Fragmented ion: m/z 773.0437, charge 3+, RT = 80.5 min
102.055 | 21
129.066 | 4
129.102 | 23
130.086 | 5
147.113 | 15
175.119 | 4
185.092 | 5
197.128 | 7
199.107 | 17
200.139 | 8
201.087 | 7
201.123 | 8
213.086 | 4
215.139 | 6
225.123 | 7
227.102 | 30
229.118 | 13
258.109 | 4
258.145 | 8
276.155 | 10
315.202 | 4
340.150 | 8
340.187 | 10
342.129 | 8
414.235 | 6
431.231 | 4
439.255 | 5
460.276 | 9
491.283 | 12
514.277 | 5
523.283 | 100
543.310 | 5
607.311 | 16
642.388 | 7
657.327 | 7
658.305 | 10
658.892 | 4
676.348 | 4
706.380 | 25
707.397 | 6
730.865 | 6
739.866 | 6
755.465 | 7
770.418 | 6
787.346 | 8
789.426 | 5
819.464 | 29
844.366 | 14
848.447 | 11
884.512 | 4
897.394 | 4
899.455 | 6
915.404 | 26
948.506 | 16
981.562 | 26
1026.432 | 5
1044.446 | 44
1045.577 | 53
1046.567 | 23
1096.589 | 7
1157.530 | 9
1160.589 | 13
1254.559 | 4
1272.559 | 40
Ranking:
1. AKVDEDEGAELDPELVM(ox)AIEK (0.99)
Theoretical neutral mass: 2316.1043 Da; Precursor error: +2.2 ppm; Bonds covered: 16 of 20; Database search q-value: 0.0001; Neutral mass: 2316.109 Da; Order not shown by the fragments: A1-K2, V3-D4, E5-D6, A18-I19
Peak assignments: {"imm E": 102.055, "int GA": 129.066, "y1-H2O": 129.102, "y1-NH3": 130.086, "y1": 147.113, "int DP-CO": 185.092, "b4-NH3 2+": 199.107, "b2": 200.139, "int AE": 201.087, "int LD-CO": 201.123, "int DP": 213.086, "int PE": 227.102, "int LD": 229.118, "int EGA": 258.109, "y2-H2O": 258.145, "y2": 276.155, "int PEL": 340.187, "int DPE": 342.129, "b4": 414.235, "int LVM(ox)A": 431.231, "int PELV": 439.255, "y4": 460.276, "y9-CH4SO 2+": 491.283, "y9-H2O 2+": 514.277, "y9 2+": 523.283, "y5-CH4SO": 543.310, "y5": 607.311, "int PELVM(ox)A": 657.327, "b6": 658.305, "y6": 706.380, "y7-CH4SO": 755.465, "b7": 787.346, "y7": 819.464, "b8": 844.366, "y8-CH4SO": 884.512, "b9-H2O": 897.394, "b9": 915.404, "y8": 948.506, "y9-CH4SO": 981.562, "b10-H2O": 1026.432, "b10": 1044.446, "y10-CH4SO": 1096.589, "b11": 1157.530, "y10": 1160.589, "b12": 1272.559}

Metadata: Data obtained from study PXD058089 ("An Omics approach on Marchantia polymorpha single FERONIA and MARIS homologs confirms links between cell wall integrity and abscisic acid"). Biological source: Marchantia polymorpha. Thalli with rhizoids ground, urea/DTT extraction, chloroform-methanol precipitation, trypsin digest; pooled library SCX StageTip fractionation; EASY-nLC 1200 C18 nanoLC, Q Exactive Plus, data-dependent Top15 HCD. Recorded for this sample: run type: fraction series; material: thallus with rhizoids; pooled conditions: Tak-1, Tak-2, Mpfer-1, Mpmri-1; extract: strong cation exchange fractionation; fraction: SCX fraction 5. The proteins had been digested by trypsin. The fragmentation method was HCD, and the measurements were made on Q Exactive Plus.